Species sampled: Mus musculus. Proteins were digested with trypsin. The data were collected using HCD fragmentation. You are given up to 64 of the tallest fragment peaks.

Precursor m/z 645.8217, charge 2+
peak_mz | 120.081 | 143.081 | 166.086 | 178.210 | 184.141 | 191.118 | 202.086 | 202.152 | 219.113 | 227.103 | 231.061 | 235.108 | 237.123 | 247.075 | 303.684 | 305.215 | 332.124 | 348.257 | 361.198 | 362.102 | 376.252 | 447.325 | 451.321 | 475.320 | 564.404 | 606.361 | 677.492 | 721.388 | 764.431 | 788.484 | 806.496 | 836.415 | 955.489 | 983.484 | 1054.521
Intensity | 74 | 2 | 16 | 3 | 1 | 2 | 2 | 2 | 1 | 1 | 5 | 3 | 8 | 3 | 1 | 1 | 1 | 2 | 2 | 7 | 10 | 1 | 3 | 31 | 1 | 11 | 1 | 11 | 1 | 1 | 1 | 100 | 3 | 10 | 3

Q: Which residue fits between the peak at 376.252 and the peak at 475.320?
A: They sit 99.068 apart, and that matches valine (V) (residue mass 99.068).

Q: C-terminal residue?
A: Phenylalanine, F.

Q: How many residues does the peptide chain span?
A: 9 residues in total.

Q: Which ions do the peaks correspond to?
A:
imm F: 120.081
int AA: 143.081
y1: 166.086
y2-H2O: 219.113
int DD: 231.061
y2: 237.123
int MD: 247.075
intact tag: 305.215
a1: 348.257
int MDD: 362.102
b1: 376.252
a2: 447.325
b2: 475.320
b3: 606.361
b4: 721.388
b5: 836.415
a6: 955.489
b6: 983.484
b7: 1054.521

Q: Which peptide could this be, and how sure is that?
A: [TMTpro]-AVMDDFAAF, near certain

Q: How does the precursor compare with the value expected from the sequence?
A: The deviation from the calculated m/z of 645.8216 is +0.1 ppm.

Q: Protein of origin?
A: Albumin (ALB, P02768, Homo sapiens), residues 570 to 578.

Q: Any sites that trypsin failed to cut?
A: No.

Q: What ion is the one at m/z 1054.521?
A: The signal at m/z 1054.521 corresponds to b7, namely the first 7 residues (AVMDDFA), charge 1+.